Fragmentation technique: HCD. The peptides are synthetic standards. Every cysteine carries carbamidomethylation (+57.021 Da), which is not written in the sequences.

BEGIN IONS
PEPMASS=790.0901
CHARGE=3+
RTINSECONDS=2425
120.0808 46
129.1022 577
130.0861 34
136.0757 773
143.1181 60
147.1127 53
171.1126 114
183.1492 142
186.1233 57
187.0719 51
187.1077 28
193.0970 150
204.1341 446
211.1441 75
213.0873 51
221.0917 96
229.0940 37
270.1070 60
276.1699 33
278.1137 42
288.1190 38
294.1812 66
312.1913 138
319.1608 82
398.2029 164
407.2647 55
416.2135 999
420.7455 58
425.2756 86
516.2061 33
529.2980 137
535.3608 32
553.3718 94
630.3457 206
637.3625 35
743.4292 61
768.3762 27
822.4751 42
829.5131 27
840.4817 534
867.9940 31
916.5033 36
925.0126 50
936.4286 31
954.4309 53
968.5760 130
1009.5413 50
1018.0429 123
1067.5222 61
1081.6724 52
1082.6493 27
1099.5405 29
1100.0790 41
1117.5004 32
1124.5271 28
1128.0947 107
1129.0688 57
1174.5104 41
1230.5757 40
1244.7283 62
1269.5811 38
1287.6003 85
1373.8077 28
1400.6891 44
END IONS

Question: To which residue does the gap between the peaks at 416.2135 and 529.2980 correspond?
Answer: Peak-to-peak difference 113.0845; matches leucine or isoleucine (L/I), residue mass 113.0841.

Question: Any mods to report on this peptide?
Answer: None.

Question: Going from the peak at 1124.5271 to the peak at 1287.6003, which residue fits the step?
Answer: That is a gap of 163.0732, so it matches tyrosine (Y) (residue mass 163.0633).

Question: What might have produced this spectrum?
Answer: IGYGENNTFKYIKPITLPDGK
Probability correct: 99%

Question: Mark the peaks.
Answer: 120.08 immonium F, 129.10 y1-H2O, 130.09 y1-NH3, 136.08 immonium Y, 143.12 a2, 147.11 y1, 171.11 b2, 183.15 internal PI-CO, 186.12 y2-H2O, 187.07 internal GE, 187.11 y2-NH3, 193.10 internal GY-CO, 204.13 y2, 211.14 internal PI, 213.09 internal PD, 221.09 internal GY, 229.09 internal NN, 270.11 internal PDG, 276.17 internal FK, 278.11 internal GYG, 294.18 internal PIT-H2O, 312.19 internal PIT, 319.16 y3, 398.20 y4-H2O, 416.21 y4, 420.75 y8^2, 425.28 internal PITL, 529.30 y5, 630.35 y6, 743.43 y7, 822.48 y8-H2O, 840.48 y8, 867.99 y15^2, 916.50 y16-NH3^2, 925.01 y16^2, 968.58 y9, 1009.54 y18-NH3^2, 1018.04 y18^2, 1124.53 b10, 1128.09 y20^2, 1244.73 y11, 1269.58 b11-H2O, 1287.60 b11, 1400.69 b12

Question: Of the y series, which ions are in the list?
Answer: y1, y2, y3, y4, y5, y6, y7, y8, y9, y11, y15, y16, y18 and y20.

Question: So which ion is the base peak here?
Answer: Identity of m/z 416.2135: y4 - the last 4 residues (PDGK), charge 1+.

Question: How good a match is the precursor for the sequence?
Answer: Referenced to the computed m/z of 790.0898, the error is +0.4 ppm.

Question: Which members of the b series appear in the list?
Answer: b2, b10, b11 and b12.